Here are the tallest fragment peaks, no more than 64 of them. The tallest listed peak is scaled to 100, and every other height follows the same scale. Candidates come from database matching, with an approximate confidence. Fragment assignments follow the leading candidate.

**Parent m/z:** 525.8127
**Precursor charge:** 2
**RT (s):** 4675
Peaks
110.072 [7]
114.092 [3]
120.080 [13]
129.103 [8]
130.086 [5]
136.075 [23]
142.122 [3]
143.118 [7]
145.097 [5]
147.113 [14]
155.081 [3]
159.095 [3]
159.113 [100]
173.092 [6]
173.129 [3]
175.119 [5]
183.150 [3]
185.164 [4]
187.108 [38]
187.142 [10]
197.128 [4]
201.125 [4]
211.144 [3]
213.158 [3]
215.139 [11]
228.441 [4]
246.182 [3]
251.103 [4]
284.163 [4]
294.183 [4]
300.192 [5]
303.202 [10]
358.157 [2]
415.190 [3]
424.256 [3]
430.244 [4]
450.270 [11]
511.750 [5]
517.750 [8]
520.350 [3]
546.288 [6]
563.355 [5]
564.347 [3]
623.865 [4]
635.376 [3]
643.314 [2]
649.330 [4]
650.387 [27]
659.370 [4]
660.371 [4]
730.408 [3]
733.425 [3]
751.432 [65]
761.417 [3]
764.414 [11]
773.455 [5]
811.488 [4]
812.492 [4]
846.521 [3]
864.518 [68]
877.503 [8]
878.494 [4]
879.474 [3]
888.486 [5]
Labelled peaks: y1 = 147.113, y2 = 246.182, y3 = 303.202, y4 = 450.270, y5 = 563.355, y6 = 650.387, y7 = 751.432, y8 = 864.518, b2 = 187.108, b3 = 300.192, y1-H2O = 129.103, y1-NH3 = 130.086, y7-H2O = 733.425, b7-H2O = 730.408, a2 = 159.113, int SI-CO = 173.129, int VI-CO = 185.164, int IT-CO = 187.142, int IT-H2O = 197.128, int SI = 201.125, int VI = 213.158, int IT = 215.139, Imm-F = 120.080
Sequence: SVITSIFGVK (0.99)
Elemental formula: C49H83N11O14 | Monoisotopic mass: 1049.6121 Da | Error: -1.2 ppm | Intensity explained: 68% | Backbone bonds with an ion: 8 of 9 | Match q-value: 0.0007 | Protein match: Isoleucine--tRNA ligase, cytoplasmic (Iars1, F1LS86) | Protein positions: 1116-1125 | Organism: Rattus norvegicus | Measured neutral mass: 1049.611 Da | Residues whose order the peaks leave open: S1-V2

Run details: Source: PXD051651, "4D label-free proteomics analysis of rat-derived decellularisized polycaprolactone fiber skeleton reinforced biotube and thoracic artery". Origin (species): Rattus norvegicus. The sample: material: decellularized polycaprolactone fiber reinforced biotube. The proteins had been digested by trypsin. Instrument: Orbitrap Fusion; fragmentation: HCD.